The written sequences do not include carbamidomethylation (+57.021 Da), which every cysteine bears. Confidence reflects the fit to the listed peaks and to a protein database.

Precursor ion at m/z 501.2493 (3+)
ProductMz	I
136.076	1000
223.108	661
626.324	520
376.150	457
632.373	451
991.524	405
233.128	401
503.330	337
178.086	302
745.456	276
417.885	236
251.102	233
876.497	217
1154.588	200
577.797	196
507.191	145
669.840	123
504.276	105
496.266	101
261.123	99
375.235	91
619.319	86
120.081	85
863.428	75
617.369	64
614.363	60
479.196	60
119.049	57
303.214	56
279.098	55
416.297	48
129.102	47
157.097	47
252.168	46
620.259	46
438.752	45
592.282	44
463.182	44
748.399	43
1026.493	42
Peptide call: YSPYDMLESIRK (confidence 0.99)
Chemical formula: C67H104N16O21S
Calculated monoisotopic mass: 1500.7283 Da
Explained intensity: 85%
Neutral mass: 1500.726 Da
Order not shown by the fragments: R11-K12
Fragment ions:
- 129.102: y1-H2O
- 136.076: Y immonium
- 223.108: a2
- 233.128: internal PY-CO
- 251.102: b2
- 252.168: y4²⁺
- 261.123: internal PY
- 279.098: internal YD
- 303.214: y2
- 376.150: internal PYD
- 416.297: y3
- 417.885: y10³⁺
- 438.752: y7²⁺
- 463.182: internal SPYD
- 496.266: y8²⁺
- 503.330: y4
- 507.191: internal PYDM
- 577.797: y9²⁺
- 614.363: y5-H2O
- 626.324: y10²⁺
- 632.373: y5
- 669.840: y11²⁺
- 745.456: y6
- 876.497: y7
- 991.524: y8
- 1154.588: y9

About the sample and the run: The sample was taken from Homo sapiens. Which fragmentation method? HCD.